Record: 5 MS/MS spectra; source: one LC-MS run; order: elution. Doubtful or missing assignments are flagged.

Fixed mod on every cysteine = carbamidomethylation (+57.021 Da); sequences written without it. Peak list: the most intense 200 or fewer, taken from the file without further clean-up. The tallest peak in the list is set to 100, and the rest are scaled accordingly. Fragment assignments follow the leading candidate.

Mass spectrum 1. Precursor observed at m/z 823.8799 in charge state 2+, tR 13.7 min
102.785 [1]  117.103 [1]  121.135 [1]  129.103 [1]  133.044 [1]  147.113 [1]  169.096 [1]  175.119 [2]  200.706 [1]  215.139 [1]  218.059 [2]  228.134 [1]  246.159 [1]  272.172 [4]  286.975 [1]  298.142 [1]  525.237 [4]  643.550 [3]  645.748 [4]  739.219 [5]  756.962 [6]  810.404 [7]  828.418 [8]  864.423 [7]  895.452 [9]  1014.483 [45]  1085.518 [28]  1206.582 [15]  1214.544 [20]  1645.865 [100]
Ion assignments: 175.119 y1 | 272.172 y2 | 828.418 y8 | 1014.483 y10 | 1085.518 y11 | 215.139 b2 | 810.404 y8-H2O | 218.059 int(GC) | 133.044 imm(C(cam))
Proposed peptide: LTGCEAGEEEGAAVPR as its M+1 isotope (0.90)
Explained intensity: 35%; Backbone bonds with an ion: 6 of 15; From protein: EF-hand domain-containing protein (CHLRE_06g260600v5, A0A2K3DMN5); Protein's organism: Chlamydomonas reinhardtii; Order taken from the database: L1-T2, G3-E5, G7-E8, E9-V14

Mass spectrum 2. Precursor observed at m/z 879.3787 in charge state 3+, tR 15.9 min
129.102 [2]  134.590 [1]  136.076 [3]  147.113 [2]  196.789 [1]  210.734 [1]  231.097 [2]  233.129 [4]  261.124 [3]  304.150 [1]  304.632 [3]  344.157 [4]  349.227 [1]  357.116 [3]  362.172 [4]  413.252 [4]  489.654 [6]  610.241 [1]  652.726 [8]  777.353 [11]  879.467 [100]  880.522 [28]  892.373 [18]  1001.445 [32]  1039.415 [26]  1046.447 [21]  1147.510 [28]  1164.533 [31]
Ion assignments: 147.113 y1 | 777.353 y7 | 892.373 y8 | 1039.415 y9 | 413.252 b4 | 1001.445 b9 | 1164.533 b10 | 129.102 y1-H2O | 1046.447 y10-CH4SO | 1147.510 b10-NH3 | 231.097 int(TE) | 233.129 int(YP-CO) | 261.124 int(YP) | 344.157 int(PYT-H2O) | 362.172 int(PYT) | 136.076 imm(Y)
Proposed peptide: NKGINTEEDYPYTAM(+15.99)DGQCDVAK as its M+1 isotope (0.90)
Explained intensity: 56%; Backbone bonds with an ion: 7 of 22; From protein: Uncharacterized protein (CHLRE_09g407700v5, A0A2K3DFE4); Protein's organism: Chlamydomonas reinhardtii; Order taken from the database: N1-I4, N5-D9, P11-A14, G17-A22

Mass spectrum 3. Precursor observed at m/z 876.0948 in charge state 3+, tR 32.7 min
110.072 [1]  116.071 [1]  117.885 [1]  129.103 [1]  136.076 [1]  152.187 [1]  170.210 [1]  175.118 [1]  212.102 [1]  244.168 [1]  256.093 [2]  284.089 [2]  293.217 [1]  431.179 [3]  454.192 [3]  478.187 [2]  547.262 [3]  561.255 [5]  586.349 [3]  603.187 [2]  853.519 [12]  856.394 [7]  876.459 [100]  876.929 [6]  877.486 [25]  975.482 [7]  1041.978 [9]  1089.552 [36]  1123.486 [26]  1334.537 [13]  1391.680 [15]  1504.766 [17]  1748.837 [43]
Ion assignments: 175.118 y1 | 1089.552 y9 | 1391.680 y12 | 1504.766 y13 | 856.394 b7 | 561.255 b9^2 | 975.482 y8-NH3 | 1041.978 y18-NH3^2 | 110.072 imm(H) | 136.076 imm(Y)
Proposed peptide: LFHQQSDQHLSSQPDPYTVLER as its M+1 isotope (0.60)

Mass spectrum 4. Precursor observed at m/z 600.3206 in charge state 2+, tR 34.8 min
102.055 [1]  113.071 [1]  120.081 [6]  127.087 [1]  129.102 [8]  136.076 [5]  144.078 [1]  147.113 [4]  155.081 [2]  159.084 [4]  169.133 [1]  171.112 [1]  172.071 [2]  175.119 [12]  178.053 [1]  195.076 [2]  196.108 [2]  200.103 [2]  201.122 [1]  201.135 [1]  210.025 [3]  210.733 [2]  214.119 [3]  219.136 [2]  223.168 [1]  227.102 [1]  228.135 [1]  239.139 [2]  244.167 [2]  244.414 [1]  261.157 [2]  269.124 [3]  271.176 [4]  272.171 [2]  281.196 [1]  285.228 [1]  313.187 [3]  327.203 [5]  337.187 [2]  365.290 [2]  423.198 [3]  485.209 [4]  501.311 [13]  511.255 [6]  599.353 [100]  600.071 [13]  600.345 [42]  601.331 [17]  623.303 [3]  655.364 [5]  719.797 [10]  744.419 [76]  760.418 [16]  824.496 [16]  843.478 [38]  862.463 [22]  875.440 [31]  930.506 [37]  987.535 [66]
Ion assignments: 175.119 y1 | 501.311 y5 | 744.419 y7 | 843.478 y8 | 930.506 y9 | 987.535 y10 | 269.124 b3 | 195.076 b2-NH3 | 127.087 int(PG-CO) | 155.081 int(PG) | 327.203 int(ALAA)
Proposed peptide: NPGSVGWALAAR as its M+1 isotope (0.99)
Explained intensity: 41%; Backbone bonds with an ion: 6 of 11; From protein: FAD-dependent oxidoreductase domain-containing protein 1 (CHLRE_07g346800v5, A0A2K3DL07); Protein's organism: Chlamydomonas reinhardtii; Order taken from the database: N1-P2, G6-W7, A8-A11

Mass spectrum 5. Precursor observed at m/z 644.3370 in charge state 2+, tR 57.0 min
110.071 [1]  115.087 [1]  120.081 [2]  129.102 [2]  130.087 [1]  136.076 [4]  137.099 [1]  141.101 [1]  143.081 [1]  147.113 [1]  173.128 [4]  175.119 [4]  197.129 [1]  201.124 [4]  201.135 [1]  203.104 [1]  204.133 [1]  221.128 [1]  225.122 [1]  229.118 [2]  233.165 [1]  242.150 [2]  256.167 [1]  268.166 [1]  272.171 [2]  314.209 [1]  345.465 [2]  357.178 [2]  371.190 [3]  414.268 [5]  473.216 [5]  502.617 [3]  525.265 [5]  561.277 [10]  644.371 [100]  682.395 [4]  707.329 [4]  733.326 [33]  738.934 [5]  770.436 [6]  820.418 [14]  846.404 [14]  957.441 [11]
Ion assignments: 175.119 y1 | 272.171 y2 | 561.277 y4 | 733.326 y6 | 846.404 y7 | 201.124 b2 | 314.209 b3 | 473.216 y3-NH3 | 957.441 y8-NH3 | 173.128 a2 | 242.150 int(LQ) | 357.178 int(LGDA)
Proposed peptide: SLLQLGDAW(+31.99)PR (0.90)
Precursor error: -1.9 ppm; Explained intensity: 35%; Backbone bonds with an ion: 7 of 10; From protein: Acetyl-coenzyme A synthetase (CHLRE_07g353450v5, A8JFR9); Protein's organism: Chlamydomonas reinhardtii; Order taken from the database: S1-L2, G6-D7, A8-W9

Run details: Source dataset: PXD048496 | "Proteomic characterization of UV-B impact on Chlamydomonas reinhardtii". This one is from Chlamydomonas reinhardtii. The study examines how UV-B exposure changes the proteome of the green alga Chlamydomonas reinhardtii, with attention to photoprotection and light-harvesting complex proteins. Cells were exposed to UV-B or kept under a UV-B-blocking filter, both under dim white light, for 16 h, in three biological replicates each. Cells disrupted with glass beads; membrane-enriched pellet solubilized in SDS/Laemmli, stacked in NuPAGE gel, in-gel trypsin digestion; nanoLC-MS/MS on a C18 column with 120-min gradient, Q Exactive HF, label-free. Recorded for this sample: material: cells, membrane-enriched pellet; treatment: control (UV-B blocked); time: 16 h; medium: High Salt Medium. Protease: trypsin. Source instrument: Q Exactive HF.